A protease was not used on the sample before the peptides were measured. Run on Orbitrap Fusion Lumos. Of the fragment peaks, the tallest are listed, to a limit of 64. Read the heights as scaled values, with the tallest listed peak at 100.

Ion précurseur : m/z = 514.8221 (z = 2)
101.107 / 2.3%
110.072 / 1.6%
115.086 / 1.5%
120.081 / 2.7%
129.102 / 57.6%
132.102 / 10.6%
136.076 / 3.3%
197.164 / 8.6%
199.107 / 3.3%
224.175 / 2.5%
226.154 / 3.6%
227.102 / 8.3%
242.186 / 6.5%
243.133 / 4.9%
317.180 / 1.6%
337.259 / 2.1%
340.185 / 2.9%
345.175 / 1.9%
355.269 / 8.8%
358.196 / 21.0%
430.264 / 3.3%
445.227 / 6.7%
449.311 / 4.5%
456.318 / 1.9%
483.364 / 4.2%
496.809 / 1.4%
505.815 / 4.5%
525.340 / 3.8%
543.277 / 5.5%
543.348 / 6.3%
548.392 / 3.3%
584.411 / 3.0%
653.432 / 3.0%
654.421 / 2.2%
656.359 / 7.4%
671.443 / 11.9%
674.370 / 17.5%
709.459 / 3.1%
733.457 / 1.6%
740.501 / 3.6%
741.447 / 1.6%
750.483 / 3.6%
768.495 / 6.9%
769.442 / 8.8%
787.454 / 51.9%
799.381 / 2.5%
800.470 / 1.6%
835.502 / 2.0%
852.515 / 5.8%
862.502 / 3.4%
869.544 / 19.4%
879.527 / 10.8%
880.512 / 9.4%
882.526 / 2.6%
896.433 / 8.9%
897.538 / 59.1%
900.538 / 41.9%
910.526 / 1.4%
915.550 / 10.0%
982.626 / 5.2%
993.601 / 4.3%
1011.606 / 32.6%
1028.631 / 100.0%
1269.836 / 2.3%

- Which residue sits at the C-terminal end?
  L/I, that is, leucine or isoleucine.

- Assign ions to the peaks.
  - 132.102: y1 +L
- 358.196: y3 +PE
- 445.227: y4 +S
- 674.370: y6 +KT
- 787.454: y7 +I
- 900.538: y8 +L
- 242.186: b2 +KL
- 355.269: b3 +I
- 483.364: b4 +K
- 584.411: b5 +T
- 671.443: b6 +S
- 768.495: b7 +P
- 897.538: b8 +E
- 243.133: y2-H2O
- 340.185: y3-H2O
- 656.359: y6-H2O
- 769.442: y7-H2O
- 882.526: y8-H2O
- 224.175: b2-H2O
- 337.259: b3-H2O
- 653.432: b6-H2O
- 654.421: b6-NH3
- 750.483: b7-H2O
- 879.527: b8-H2O
- 880.512: b8-NH3
- 101.107: a1
- 740.501: a7
- 869.544: a8
- 505.815: p-H2O++
- 1028.631: p
- 199.107: internal PE-CO
- 227.102: internal PE
- 317.180: internal KTS
- 430.264: internal IKTS
- 456.318: internal LIKT

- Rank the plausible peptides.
  KLIKTSPEL
ID confidence: 98%
Alternatives: -

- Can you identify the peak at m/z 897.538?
  It is b8 at m/z 897.538: the first 8 residues (KLIKTSPE), charge 1+.

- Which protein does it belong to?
  Tubulin--tyrosine ligase (TTL, Q8NG68, Homo sapiens), residues 79 to 87.

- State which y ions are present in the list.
  y1, y3, y4, y6, y7 and y8.